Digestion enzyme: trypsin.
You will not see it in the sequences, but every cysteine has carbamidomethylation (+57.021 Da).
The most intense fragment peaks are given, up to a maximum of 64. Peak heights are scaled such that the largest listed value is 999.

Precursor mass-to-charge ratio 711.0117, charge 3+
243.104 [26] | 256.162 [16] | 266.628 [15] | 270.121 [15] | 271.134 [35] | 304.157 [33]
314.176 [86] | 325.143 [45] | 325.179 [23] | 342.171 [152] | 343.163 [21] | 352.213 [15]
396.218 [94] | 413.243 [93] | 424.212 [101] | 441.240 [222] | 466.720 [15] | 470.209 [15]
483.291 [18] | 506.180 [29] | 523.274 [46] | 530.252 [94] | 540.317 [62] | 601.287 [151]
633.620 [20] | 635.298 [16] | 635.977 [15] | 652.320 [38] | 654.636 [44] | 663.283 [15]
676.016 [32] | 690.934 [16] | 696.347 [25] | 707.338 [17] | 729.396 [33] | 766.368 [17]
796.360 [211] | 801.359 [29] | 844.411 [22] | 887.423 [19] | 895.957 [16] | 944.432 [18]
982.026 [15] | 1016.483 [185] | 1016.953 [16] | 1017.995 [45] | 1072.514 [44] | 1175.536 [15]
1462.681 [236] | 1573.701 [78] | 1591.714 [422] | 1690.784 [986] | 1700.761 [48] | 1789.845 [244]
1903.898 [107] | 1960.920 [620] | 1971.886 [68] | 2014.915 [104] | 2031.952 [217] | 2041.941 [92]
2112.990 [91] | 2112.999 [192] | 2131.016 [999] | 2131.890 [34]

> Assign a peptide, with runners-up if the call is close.
1. VAGNVVENFEDIDKAPEER [firm]

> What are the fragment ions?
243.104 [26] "unknown" | 256.162 [16] "unknown" | 266.628 [15] "unknown" | 270.121 [15] "unknown" | 271.134 [35] "unknown" | 304.157 [33] "y(2)"
314.176 [86] "unknown" | 325.143 [45] "b(4)-NH3" | 325.179 [23] "unknown" | 342.171 [152] "b(4)" | 343.163 [21] "unknown" | 352.213 [15] "unknown"
396.218 [94] "unknown" | 413.243 [93] "unknown" | 424.212 [101] "b(5)-NH3" | 441.240 [222] "b(5)" | 466.720 [15] "unknown" | 470.209 [15] "unknown"
483.291 [18] "unknown" | 506.180 [29] "unknown" | 523.274 [46] "b(6)-NH3" | 530.252 [94] "y(4)" | 540.317 [62] "b(6)" | 601.287 [151] "y(5)"
633.620 [20] "unknown" | 635.298 [16] "y(16)^3" | 635.977 [15] "unknown" | 652.320 [38] "b(7)-NH3" | 654.636 [44] "unknown" | 663.283 [15] "unknown"
676.016 [32] "unknown" | 690.934 [16] "unknown" | 696.347 [25] "unknown" | 707.338 [17] "unknown" | 729.396 [33] "y(6)" | 766.368 [17] "b(8)-NH3"
796.360 [211] "y(13)^2" | 801.359 [29] "unknown" | 844.411 [22] "y(7)" | 887.423 [19] "unknown" | 895.957 [16] "unknown" | 944.432 [18] "unknown"
982.026 [15] "unknown" | 1016.483 [185] "y(18)^2" | 1016.953 [16] "unknown" | 1017.995 [45] "unknown" | 1072.514 [44] "y(9)" | 1175.536 [15] "unknown"
1462.681 [236] "y(12)" | 1573.701 [78] "y(13)-H2O" | 1591.714 [422] "y(13)" | 1690.784 [986] "y(14)" | 1700.761 [48] "unknown" | 1789.845 [244] "y(15)"
1903.898 [107] "y(16)" | 1960.920 [620] "y(17)" | 1971.886 [68] "unknown" | 2014.915 [104] "y(18)-NH3" | 2031.952 [217] "y(18)" | 2041.941 [92] "unknown"
2112.990 [91] "unknown" | 2112.999 [192] "unknown" | 2131.016 [999] "prec" | 2131.890 [34] "unknown"